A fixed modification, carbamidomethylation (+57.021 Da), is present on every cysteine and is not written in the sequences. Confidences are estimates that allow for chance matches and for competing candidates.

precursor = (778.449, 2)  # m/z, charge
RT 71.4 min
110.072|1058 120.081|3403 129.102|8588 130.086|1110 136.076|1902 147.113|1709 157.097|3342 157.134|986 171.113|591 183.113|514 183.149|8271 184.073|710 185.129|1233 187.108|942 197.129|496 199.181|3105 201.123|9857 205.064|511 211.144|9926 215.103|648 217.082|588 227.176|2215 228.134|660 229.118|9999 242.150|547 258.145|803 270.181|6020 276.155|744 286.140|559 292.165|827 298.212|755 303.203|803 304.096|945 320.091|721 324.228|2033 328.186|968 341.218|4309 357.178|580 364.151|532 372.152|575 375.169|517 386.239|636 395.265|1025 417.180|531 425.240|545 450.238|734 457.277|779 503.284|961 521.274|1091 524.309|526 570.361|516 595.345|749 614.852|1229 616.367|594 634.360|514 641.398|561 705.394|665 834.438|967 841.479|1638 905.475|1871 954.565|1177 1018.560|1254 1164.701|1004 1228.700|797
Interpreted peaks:
ion	m/z
y1	147.113
y3	303.203
y4	450.238
y5	521.274
y6	634.360
y7	705.394
y8	834.438
y9	905.475
y10	1018.560
y12	1228.700
y12 2+	614.852
b2	229.118
b3	328.186
b4	425.240
y1-H2O	129.102
y1-NH3	130.086
y4-CH4SO	386.239
y5-CH4SO	457.277
y6-CH4SO	570.361
y7-CH4SO	641.398
y9-CH4SO	841.479
y10-CH4SO	954.565
y12-CH4SO	1164.701
a2	201.123
int. LIA	298.212
int. PLI	324.228
int. AM[Oxidation]GV	375.169
int. PLIA	395.265
int. PLIAE	524.309
int. PLIAEA	595.345
Assignment: DLVPLIAEALAM[Oxidation]GVK [90%]
Modified residues: oxidation on M12 | Bond coverage: 12 of 14 | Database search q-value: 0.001 | Observed mass: 1554.883 Da | Cleavage: one end was not made by the enzyme | Residues whose order the peaks leave open: D1-L2, G13-V14

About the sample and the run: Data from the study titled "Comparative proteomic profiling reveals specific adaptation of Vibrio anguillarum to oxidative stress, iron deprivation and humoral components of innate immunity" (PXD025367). Conditions of this sample: organism: Vibrio anguillarum. The digesting enzyme was trypsin. Recorded with HCD fragmentation (instrument: Q Exactive).